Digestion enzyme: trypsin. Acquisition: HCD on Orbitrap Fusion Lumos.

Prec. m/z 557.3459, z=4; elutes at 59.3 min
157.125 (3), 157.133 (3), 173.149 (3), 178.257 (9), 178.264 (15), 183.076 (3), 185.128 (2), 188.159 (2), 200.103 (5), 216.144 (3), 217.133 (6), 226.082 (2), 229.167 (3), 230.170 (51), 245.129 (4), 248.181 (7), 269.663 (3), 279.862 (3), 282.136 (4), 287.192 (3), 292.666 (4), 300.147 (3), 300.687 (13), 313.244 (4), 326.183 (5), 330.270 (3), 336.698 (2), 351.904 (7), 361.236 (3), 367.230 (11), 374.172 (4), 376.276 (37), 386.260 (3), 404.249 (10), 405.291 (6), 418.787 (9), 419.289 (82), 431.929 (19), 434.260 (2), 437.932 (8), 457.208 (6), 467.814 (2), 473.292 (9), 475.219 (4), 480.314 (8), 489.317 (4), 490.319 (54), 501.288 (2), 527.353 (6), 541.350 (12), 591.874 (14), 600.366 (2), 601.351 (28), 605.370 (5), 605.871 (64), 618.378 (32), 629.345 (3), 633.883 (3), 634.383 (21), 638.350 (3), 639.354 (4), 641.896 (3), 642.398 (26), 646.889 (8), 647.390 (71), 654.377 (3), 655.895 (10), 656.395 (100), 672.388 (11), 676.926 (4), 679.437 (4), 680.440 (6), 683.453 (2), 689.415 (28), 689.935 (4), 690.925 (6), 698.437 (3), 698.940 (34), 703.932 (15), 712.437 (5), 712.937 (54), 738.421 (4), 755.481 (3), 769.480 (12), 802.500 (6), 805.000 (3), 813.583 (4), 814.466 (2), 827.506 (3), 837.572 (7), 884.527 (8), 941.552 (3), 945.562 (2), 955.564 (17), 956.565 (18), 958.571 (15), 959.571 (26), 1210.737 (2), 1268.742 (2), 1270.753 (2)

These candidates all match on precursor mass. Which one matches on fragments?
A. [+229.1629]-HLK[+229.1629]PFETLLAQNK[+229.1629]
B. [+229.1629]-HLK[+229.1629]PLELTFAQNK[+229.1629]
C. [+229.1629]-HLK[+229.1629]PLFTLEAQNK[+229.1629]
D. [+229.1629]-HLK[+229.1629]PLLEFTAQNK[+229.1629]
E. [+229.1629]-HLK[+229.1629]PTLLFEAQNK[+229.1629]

A fits best. Matched b and y ions: 21 for A, 12 for B, 12 for C, 12 for D and 12 for E.

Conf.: confident, 99%
Ion assignments: 376.276 y1, 490.319 y2, 618.378 y3, 689.415 y4, 802.500 y5, 367.230 b1, 480.314 b2, 837.572 b3, 419.289 b3^2, 279.862 b3^3, 467.814 b4^2, 541.350 b5^2, 361.236 b5^3, 1210.737 b6, 605.871 b6^2, 404.249 b6^3, 656.395 b7^2, 437.932 b7^3, 712.937 b8^2, 769.480 b9^2, 805.000 b10^2, 473.292 y2-NH3, 600.366 y3-H2O, 601.351 y3-NH3, 672.388 y4-NH3, 336.698 y4-NH3^2, 647.390 b7-H2O^2, 703.932 b8-H2O^2, 157.133 int(LA-CO), 185.128 int(LA), 200.103 int(AQ), 217.133 int(PF-CO), 245.129 int(PF), 374.172 int(PFE), 475.219 int(PFET), 230.170 intact tag